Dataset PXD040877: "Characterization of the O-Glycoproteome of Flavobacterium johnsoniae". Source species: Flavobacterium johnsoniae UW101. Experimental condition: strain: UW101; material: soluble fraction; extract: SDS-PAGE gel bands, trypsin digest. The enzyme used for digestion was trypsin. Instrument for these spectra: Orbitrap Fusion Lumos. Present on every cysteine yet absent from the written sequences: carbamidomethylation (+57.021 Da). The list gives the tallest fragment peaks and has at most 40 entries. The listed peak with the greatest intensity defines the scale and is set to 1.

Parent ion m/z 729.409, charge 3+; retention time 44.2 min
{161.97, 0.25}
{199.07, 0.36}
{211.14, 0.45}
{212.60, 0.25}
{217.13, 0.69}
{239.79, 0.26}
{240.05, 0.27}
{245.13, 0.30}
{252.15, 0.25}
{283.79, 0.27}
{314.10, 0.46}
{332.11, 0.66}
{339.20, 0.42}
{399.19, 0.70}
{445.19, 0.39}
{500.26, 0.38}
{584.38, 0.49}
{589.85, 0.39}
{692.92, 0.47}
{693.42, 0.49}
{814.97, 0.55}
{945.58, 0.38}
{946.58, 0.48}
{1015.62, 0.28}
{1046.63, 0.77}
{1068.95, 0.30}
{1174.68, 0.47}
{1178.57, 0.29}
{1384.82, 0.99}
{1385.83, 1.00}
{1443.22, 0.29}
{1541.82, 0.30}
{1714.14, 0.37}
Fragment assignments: y5 584.38, y8 +TFI 945.58, y9 +T 1046.63, y10 +Q 1174.68, y12 +PL 1384.82, y12 2+ 692.92, y14 2+ +PF 814.97, b3 +ESD 332.11, b4 +I 445.19, b2-H2O 199.07, b3-H2O 314.10, internal-LP 211.14, internal-PF-CO 217.13, internal-PF 245.13, internal-PLQ 339.20, y12 2+ M+1 693.42, y12 M+1 1385.83
Shortlist:
- ESDILPFPLQTTFIAPLRK | 90%
Modified residues: none | Calculated mass: 2185.2147 Da | Bond coverage: 8 of 18 | Observed mass: 2185.205 Da